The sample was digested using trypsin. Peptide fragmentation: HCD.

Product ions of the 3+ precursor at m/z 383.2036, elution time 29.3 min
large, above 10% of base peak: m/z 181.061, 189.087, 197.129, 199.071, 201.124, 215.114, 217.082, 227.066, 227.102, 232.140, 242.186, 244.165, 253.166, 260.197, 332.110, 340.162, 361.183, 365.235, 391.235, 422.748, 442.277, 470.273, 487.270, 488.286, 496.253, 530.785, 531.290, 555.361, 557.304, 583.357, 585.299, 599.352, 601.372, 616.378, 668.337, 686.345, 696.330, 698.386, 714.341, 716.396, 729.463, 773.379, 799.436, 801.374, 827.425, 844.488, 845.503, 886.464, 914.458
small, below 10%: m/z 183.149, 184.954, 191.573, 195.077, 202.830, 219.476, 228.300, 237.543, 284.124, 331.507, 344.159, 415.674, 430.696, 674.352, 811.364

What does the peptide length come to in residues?
The peptide is 10 residues long.

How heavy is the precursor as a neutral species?
1146.589 Da, obtained as 3 × (m/z − 1.00728).

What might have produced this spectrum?
- SSEDIRAELK	confident, 99%

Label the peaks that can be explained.
* 260.20 = y2
* 616.38 = y5
* 729.46 = y6
* 365.24 = y6²⁺
* 844.49 = y7
* 422.75 = y7²⁺
* 487.27 = y8²⁺
* 530.79 = y9²⁺
* 242.19 = y2-H2O
* 599.35 = y5-NH3
Further peaks fit a co-eluting peptide: KYVPEGIEGR/3 at m/z 383.21, with y2 232.14, y3 361.18, b3 391.24, b4 488.29, y5 531.29, b6 674.35